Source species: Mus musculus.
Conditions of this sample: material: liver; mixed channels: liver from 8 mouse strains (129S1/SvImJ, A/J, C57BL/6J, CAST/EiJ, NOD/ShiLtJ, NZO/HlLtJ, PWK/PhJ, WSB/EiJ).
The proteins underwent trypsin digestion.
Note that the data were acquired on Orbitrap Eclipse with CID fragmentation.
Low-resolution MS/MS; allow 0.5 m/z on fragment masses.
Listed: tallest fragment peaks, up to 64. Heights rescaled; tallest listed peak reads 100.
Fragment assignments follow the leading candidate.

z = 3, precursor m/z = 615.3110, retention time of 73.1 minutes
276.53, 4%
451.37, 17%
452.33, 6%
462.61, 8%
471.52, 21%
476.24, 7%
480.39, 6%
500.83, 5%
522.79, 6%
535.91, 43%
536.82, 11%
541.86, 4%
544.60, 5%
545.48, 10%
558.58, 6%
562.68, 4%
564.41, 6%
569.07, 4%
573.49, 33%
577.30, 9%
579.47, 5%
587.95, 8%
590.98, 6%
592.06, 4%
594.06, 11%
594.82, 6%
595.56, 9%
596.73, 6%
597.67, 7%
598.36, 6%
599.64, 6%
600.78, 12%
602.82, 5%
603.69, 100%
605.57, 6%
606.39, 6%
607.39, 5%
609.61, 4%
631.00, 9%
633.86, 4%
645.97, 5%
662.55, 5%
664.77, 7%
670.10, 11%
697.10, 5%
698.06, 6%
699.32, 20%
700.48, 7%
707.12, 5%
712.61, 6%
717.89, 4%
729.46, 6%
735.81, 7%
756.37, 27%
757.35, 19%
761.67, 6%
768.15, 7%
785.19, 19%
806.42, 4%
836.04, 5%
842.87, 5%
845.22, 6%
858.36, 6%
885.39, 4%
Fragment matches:
- y6, 699.32
- y7, 756.37
- y8, 885.39
- b5, 858.36
- b8²⁺, 573.49
- b12²⁺, 785.19
- b7-H2O²⁺, 535.91
- b10-H2O²⁺, 670.10
- y6 iso1, 700.48
Proposed peptide: [TMTpro]-DTCFSTEGPNLVTR
Reliability: fairly confident
PTMs: a TMTpro tag on the N-terminus | Chemical formula: C72[13C]7H127N19[15N]2O27S | Monoisotopic mass: 1842.9107 Da | Explained intensity: 26% | Precursor neutral mass: 1842.911 Da | Order not fixed by the main ion series: D1-S5, P9-V12, T13-R14